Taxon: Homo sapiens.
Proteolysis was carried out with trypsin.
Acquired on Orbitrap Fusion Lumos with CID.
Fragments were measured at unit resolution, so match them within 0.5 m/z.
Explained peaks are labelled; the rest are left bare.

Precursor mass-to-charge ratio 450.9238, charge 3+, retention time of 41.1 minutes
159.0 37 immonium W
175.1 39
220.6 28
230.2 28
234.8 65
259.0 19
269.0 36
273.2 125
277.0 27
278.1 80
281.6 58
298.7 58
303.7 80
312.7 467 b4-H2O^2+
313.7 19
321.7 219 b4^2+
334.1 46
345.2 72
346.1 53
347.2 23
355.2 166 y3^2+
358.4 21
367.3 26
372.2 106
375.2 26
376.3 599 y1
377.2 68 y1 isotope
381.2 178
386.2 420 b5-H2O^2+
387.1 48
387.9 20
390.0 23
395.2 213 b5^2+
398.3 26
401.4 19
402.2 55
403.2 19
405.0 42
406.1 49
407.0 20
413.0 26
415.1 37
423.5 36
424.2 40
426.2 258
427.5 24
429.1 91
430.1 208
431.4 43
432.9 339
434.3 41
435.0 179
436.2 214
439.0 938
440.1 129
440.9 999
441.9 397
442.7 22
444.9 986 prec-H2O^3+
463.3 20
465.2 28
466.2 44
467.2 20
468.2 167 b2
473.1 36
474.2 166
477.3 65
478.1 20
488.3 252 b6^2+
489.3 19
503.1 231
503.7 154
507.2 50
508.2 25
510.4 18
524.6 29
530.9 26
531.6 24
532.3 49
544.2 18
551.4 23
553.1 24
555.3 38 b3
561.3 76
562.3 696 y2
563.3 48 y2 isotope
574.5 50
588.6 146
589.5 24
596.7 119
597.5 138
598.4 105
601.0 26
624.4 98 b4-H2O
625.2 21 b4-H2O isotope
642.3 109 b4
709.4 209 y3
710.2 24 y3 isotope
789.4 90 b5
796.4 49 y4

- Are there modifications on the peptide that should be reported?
  Yes, this peptide has a TMT 6/10/11-plex tag on the N-terminus and a TMT 6/10/11-plex tag on K7.

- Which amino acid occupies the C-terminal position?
  Residue: lysine (K).

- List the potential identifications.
  (+229.16)-THSSFWK(+229.16)
Confidence: 98%

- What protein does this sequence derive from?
  Zinc finger and SCAN domain-containing protein 25 (ZSCAN25, Q6NSZ9), residues 340 to 346.